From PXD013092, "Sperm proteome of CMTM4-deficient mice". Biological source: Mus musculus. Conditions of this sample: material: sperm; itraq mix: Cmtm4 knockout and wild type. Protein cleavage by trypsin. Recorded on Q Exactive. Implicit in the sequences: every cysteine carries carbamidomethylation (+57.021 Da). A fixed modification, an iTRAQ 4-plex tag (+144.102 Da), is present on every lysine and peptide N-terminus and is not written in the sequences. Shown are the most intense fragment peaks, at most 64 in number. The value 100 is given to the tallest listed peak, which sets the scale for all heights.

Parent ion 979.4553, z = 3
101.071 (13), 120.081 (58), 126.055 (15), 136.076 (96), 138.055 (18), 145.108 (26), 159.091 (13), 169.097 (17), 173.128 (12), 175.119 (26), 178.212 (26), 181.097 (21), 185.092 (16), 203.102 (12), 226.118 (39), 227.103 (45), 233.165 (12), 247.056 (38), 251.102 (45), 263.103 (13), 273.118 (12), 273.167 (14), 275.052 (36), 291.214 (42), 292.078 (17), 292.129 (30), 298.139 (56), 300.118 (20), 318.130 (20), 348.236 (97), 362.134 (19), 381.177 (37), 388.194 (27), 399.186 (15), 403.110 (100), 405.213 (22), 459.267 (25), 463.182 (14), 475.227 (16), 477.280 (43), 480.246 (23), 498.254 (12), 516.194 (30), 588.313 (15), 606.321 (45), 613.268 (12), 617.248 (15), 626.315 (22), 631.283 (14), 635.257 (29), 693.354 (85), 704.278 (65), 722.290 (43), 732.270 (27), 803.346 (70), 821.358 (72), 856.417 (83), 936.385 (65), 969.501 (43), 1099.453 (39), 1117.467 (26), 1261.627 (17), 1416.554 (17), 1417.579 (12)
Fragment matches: 291.214 y1 +K | 348.236 y2 +G | 477.280 y3 +E | 606.321 y4 +E | 693.354 y5 +S | 856.417 y6 +Y | 969.501 y7 +L | 388.194 b2 +NE | 475.227 b3 +S | 635.257 b4 +C | 722.290 b5 +S | 821.358 b6 +V | 936.385 b7 +N(deam) | 1099.453 b8 +Y | 459.267 y3-H2O | 588.313 y4-H2O | 617.248 b4-H2O | 704.278 b5-H2O | 803.346 b6-H2O | 185.092 internal-TT-H2O | 203.102 internal-TT | 251.102 internal-YS | 263.103 internal-DF | 292.129 internal-YQ | 300.118 internal-TTD-H2O | 318.130 internal-TTD | 405.213 internal-IYQ | 101.071 imm. Q | 120.081 imm. F | 136.076 imm. Y | 145.108 tag ion
Likeliest peptide: NESCSVN(deam)YTTDFIYQLYSEEGK
How sure: 99%
PTMs: deamidation on N7
Formula: C123[13C]6H190N28[15N]2O46S
Theoretical neutral mass: 2935.3313 Da
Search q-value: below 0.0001